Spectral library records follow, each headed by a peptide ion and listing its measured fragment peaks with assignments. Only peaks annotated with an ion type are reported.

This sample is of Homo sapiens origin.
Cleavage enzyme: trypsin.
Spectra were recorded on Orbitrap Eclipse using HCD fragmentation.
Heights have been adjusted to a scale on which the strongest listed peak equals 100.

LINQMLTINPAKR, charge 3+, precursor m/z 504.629
175.1186 27 y1
199.1800 100 a2
227.1741 24 b2
243.1082 42 NQ internal
400.2393 14 y7²⁺
471.3015 53 y4
585.3441 32 y5
799.4706 62 y7
912.5641 31 y8
1043.6147 23 y9
Match probability: 0.99